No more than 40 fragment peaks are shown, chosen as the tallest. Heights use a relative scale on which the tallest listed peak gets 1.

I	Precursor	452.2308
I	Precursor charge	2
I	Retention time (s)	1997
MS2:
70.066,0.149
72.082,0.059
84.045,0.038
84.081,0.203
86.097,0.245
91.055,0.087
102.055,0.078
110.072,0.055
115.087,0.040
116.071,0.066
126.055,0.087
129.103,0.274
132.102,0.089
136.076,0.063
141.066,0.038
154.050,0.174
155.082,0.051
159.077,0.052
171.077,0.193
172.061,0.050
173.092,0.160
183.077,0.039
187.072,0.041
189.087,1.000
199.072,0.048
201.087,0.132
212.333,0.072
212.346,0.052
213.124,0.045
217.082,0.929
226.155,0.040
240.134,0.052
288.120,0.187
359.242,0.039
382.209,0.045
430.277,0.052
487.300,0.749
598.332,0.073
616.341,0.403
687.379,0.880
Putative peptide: SEAEGARAL - 99%
Backbone bonds with an ion: 6 of 8 | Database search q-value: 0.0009 | Source protein: Anion exchange protein 2 (SLC4A2, P04920) | Organism: Homo sapiens
Ions assigned:
mz,ion
84.045,imm. E-18
86.097,imm. L/I
102.055,imm. E
132.102,y1
159.077,int(EG-28)
173.092,int(EA-28)
183.077,int(EA-18)
187.072,int(EG)
189.087,a2
199.072,b2-18
201.087,int(EA)
217.082,b2
288.120,b3
359.242,y3
430.277,y4
487.300,y5
598.332,y6-18
616.341,y6
687.379,y7

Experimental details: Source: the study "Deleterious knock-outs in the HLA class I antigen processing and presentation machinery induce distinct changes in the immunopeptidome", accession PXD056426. Sample from Homo sapiens. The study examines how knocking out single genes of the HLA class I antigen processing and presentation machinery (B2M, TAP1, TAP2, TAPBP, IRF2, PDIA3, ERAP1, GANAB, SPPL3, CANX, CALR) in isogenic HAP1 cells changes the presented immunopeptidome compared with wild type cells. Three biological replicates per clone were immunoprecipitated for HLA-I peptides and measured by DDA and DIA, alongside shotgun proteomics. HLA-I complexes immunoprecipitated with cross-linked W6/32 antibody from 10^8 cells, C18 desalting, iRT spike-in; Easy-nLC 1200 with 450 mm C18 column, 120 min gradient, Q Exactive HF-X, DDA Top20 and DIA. Prep note: protease digestion skipped. Fragmentation used: HCD.